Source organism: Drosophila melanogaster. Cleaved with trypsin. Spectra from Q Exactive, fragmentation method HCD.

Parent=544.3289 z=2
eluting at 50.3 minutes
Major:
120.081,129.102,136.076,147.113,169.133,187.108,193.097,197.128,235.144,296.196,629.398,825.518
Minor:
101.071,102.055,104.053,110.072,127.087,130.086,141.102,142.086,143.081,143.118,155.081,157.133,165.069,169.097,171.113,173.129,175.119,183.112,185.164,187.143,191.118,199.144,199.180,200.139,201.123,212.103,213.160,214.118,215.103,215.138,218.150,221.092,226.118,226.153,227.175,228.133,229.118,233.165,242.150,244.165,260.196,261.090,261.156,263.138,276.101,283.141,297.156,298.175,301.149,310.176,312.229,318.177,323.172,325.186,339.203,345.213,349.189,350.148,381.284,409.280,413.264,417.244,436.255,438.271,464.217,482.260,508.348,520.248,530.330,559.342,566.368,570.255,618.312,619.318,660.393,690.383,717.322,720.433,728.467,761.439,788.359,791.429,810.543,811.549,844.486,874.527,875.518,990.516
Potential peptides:
#1 YVPVVLVGNK | 99%
Mods: none; Calculated monoisotopic mass: 1086.6437 Da; Precursor mass error: -0.4 ppm; Intensity explained: 44%; Bonds covered: 8 of 9; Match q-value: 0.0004; Protein: GTP-binding protein Rheb homolog (Rheb, Q9VND8); Location: 110-119; Precursor neutral mass: 1086.643 Da; Order not shown by the fragments: Y1-V2
Assigned peaks:
imm Y	136.076
a2+	235.144
y6+	629.398
y1-H2O+	129.102
y8+	825.518
y1+	147.113
internal VPV	296.196
y5+	530.330
y4+	417.244
internal PVVL	409.280
y8++	413.264
y3+	318.177
y7+	728.467
y1-NH3+	130.086
internal PVVLV	508.348
b2+	263.138
y2+	261.156
internal VVL	312.229
y3-NH3+	301.149